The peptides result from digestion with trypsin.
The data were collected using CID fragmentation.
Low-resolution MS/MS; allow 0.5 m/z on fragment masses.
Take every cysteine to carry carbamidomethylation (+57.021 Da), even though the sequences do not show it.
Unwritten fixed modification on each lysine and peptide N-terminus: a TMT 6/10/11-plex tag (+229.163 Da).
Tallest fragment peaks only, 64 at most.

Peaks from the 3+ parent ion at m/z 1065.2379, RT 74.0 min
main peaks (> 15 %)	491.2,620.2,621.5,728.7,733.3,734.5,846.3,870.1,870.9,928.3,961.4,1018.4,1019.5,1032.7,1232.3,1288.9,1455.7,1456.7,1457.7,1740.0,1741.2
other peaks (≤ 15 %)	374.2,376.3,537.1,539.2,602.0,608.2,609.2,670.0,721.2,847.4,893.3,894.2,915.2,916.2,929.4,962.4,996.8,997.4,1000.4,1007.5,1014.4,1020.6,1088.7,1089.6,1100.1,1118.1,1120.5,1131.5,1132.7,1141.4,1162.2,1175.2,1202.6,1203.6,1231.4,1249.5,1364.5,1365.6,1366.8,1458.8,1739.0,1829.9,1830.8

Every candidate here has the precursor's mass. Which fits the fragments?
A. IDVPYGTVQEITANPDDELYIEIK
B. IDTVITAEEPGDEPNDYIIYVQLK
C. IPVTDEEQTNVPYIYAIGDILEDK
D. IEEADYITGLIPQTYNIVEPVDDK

C; IPVTDEEQTNVPYIYAIGDILEDK. b and y ion matches: 6 for A, 2 for B, 16 for C and 2 for D.

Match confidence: very high, 99%
Matched peaks:
ion	m/z
y1	376.3
y2	491.2
y3	620.2
y4	733.3
y5	846.3
y6	961.4
y7	1018.4
y8	1131.5
y9	1202.6
y10	1365.6
y13	1739.0
y13++	870.1
b3	539.2
b8	1141.4
b11	1455.7
b11++	728.7
b14++	915.2
b17++	1088.7
y7-H2O	1000.4
y5 isotope	847.4
y10 isotope	1366.8